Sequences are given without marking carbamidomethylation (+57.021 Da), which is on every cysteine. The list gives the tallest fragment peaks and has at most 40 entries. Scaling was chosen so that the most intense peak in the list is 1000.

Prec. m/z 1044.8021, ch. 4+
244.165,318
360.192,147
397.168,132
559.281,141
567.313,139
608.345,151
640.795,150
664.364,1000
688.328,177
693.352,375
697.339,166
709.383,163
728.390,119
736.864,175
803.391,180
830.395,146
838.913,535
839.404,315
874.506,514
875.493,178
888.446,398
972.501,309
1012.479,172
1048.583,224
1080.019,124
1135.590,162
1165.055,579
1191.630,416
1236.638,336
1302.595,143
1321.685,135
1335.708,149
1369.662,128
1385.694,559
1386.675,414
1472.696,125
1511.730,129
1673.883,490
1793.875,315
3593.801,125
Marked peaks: 244.17 [y2] | 567.31 [y5] | 664.36 [y6] | 874.51 [y8] | 1048.58 [y10] | 1135.59 [y11] | 1236.64 [y12] | 1335.71 [y13] | 1673.88 [y16] | 1191.63 [y24++] | 640.80 [b11++] | 697.34 [b12++] | 1793.88 [b16] | 688.33 [b12-H2O++] | 838.91 [b15-H2O++] | 839.40 [b15-NH3++] | 888.45 [b16-H2O++] | 972.50 [b18-H2O++]
Peptide candidates:
#1 EVEQPRPQDSNLSLTVPAPTVAATPQLVTSSSPLPPPEPK selected as M+1 (prob. 90%)
Elemental formula: C184H300N48O62
Calculated mass: 4174.1798 Da
Share of listed intensity explained: 57%
Bond coverage: 12 of 39
Organism: Homo sapiens
Neutral mass: 4175.179 Da (M+1 peak)

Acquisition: This one is from Homo sapiens. Tryptic peptide digest (20 ug), online 2D-RP/RPLC with first-dimension fractions concatenated or not, 10 fractions alternating between two trap/analytical columns, 360 min gradients, Q Exactive LC-MS/MS. The digest was prepared with trypsin. Method used for fragmentation: HCD.